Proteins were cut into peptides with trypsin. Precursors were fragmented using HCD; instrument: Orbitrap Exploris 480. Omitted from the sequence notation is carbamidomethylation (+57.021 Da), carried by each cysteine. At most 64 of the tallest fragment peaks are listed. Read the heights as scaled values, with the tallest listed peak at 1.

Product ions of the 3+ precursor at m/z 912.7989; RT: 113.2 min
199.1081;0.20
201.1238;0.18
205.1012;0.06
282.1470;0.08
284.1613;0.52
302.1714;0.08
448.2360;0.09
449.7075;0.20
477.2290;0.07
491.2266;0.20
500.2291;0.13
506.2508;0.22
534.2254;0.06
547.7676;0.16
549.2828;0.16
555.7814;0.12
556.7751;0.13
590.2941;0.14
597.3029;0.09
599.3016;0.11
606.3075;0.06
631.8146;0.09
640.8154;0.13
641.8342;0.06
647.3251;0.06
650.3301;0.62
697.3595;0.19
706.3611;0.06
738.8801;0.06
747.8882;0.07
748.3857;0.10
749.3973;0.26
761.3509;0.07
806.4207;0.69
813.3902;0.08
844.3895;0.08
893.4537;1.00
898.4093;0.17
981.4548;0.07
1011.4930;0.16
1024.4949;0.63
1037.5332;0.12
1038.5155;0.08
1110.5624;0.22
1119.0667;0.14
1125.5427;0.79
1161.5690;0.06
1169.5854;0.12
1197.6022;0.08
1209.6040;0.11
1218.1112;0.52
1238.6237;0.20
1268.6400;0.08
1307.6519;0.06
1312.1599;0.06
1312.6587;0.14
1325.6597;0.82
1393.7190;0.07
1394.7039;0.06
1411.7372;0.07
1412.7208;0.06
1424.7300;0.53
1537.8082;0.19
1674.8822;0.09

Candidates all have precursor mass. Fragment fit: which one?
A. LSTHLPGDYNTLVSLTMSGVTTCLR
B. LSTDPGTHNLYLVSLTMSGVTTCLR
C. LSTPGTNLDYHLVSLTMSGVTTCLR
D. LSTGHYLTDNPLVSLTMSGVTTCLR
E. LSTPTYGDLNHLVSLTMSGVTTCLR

Candidate E. The counts of b and y ions that match are 20 for A, 20 for B, 22 for C, 20 for D and 24 for E.

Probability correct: 99%
Marked peaks: 199.1081 [TP internal], 201.1238 [b2], 284.1613 [b3-18], 302.1714 [b3], 448.2360 [y3], 534.2254 [PTYGD internal], 549.2828 [y4], 650.3301 [y5], 697.3595 [b13-18^2], 706.3611 [b13^2], 749.3973 [y6], 806.4207 [y7], 893.4537 [y8], 1024.4949 [y9], 1037.5332 [y19^2], 1119.0667 [y20^2], 1125.5427 [y10], 1169.5854 [y21^2], 1209.6040 [y22-17^2], 1218.1112 [y22^2], 1238.6237 [y11], 1268.6400 [y23^2], 1307.6519 [y12-18], 1312.1599 [y24^2], 1312.6587 [b12], 1325.6597 [y12], 1393.7190 [b13-18], 1394.7039 [b13-17], 1411.7372 [b13], 1424.7300 [y13], 1537.8082 [y14], 1674.8822 [y15]